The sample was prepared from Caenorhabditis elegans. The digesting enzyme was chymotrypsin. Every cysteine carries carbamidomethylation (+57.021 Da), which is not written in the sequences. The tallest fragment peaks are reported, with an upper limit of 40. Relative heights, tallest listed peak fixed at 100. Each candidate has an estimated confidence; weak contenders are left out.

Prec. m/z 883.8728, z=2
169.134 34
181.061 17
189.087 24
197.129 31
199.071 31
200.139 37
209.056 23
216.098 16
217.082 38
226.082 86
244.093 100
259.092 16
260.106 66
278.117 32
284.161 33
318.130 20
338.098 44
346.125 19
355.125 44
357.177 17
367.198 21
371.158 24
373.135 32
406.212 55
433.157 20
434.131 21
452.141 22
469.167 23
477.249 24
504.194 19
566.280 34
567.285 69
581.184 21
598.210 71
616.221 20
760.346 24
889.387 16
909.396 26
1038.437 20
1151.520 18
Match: ENENELESSEEAKQM
Posterior probability: 99%
Modified residues: none
Elemental formula: C69H111N19O33S
Monoisotopic mass: 1765.7312 Da
Precursor error: -0.1 ppm
Intensity explained: 64%
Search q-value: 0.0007
Protein's organism: Caenorhabditis elegans
Measured neutral mass: 1765.731 Da
Residues whose order the peaks leave open: E1-N2, N4-E5, S8-E11, Q14-M15
Annotated peaks:
169.134 34 none
181.061 17 none
189.087 24 internal-ES-CO
197.129 31 none
199.071 31 internal-ES-H2O
200.139 37 internal-AK
209.056 23 none
216.098 16 a2
217.082 38 internal-ES
226.082 86 b2-H2O
244.093 100 b2
259.092 16 internal-EE
260.106 66 y2-H2O
278.117 32 y2
284.161 33 none
318.130 20 none
338.098 44 none
346.125 19 internal-SEE
355.125 44 b3-H2O
357.177 17 internal-NEL
367.198 21 none
371.158 24 none
373.135 32 b3
406.212 55 y3
433.157 20 internal-ESSE
434.131 21 none
452.141 22 none
469.167 23 b4-H2O
477.249 24 y4
504.194 19 none
566.280 34 none
567.285 69 none
581.184 21 none
598.210 71 b5-H2O
616.221 20 b5
760.346 24 none
889.387 16 none
909.396 26 y8
1038.437 20 y9
1151.520 18 y10